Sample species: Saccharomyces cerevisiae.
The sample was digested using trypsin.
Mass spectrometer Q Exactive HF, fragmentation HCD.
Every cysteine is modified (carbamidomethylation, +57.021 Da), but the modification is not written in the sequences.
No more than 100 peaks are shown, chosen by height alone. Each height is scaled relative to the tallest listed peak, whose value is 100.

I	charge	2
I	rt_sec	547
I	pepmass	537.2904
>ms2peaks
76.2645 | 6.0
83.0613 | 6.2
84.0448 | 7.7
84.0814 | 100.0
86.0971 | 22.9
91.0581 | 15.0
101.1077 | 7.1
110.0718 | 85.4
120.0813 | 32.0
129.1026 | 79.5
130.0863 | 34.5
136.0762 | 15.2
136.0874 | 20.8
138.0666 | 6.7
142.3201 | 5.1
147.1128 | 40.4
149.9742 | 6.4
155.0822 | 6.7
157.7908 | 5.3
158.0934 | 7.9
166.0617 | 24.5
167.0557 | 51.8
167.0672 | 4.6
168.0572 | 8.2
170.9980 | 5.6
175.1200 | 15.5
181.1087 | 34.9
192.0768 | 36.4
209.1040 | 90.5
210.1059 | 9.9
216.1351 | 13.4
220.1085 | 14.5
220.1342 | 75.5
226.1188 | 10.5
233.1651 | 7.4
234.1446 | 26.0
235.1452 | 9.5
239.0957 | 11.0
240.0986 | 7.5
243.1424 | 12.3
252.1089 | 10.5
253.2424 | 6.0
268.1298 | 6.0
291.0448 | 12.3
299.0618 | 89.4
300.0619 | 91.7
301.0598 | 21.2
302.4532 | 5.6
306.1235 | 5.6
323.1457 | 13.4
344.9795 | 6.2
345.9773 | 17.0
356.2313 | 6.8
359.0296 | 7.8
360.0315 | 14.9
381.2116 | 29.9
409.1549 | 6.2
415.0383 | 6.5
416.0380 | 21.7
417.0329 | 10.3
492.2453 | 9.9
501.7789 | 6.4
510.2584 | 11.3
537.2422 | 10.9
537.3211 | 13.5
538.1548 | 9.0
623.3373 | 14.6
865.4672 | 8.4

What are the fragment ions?
y1 = 147.1128 | y2 = 234.1446 | y3 = 381.2116 | y4 = 510.2584 | y5 = 623.3373 | y7 = 865.4672 | y8(2+) = 501.7789 | b2 = 209.1040 | b3 = 323.1457 | y1-H2O = 129.1026 | y1-NH3 = 130.0863 | y2-H2O = 216.1351 | y4-H2O = 492.2453 | b3-NH3 = 306.1235 | a2 = 181.1087 | int(NKL) = 356.2313 | E-H2O immonium = 84.0448 | K-NH3 immonium = 84.0814 | L/I immonium = 86.0971 | K immonium = 101.1077 | H immonium = 110.0718 | F immonium = 120.0813 | b2 M+1 = 210.1059 | y2 M+1 = 235.1452

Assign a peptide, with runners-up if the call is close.
AHNKLEFSK (0.99)

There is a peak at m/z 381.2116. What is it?
m/z 381.2116 is y3: the last 3 residues (FSK), charge 1+.

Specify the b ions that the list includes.
b2 and b3.

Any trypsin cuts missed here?
1 (after K4).

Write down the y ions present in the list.
y1, y2, y3, y4, y5, y7 and y8.